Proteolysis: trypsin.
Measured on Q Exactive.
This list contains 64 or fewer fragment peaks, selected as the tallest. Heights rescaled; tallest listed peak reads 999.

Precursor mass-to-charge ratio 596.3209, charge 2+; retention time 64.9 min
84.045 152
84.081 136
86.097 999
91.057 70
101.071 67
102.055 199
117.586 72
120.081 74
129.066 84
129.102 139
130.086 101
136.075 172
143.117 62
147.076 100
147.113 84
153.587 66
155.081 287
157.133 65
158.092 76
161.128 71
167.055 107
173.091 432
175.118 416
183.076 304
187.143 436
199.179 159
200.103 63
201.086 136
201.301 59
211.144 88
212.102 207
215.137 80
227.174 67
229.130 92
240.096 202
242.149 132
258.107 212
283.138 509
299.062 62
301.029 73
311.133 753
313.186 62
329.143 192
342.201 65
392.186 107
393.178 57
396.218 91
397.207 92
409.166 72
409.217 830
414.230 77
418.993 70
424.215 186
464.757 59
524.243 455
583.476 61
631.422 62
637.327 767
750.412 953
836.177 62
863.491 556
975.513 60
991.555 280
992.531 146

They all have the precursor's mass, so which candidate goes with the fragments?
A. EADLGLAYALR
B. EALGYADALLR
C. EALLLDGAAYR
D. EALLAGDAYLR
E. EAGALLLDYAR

Result: E, EAGALLLDYAR.

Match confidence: very strong
Ions assigned: imm E-H2O (84.045), imm L/I (86.097), int(AG-CO) (101.071), a1 (102.055), int(AG) (129.066), imm Y (136.075), y1-NH3 (158.092), a2 (173.091), y1 (175.118), b2-H2O (183.076), int(LL-CO) (199.179), int(AGA) (200.103), b2 (201.086), int(LL) (227.174), y2-NH3 (229.130), b3-H2O (240.096), int(GAL) (242.149), b3 (258.107), b4-H2O (311.133), int(AGAL) (313.186), b4 (329.143), int(LLD) (342.201), y3-NH3 (392.186), y3 (409.217), b5-H2O (424.215), y4 (524.243), y5 (637.327), y6 (750.412), y7 (863.491), y9 (991.555)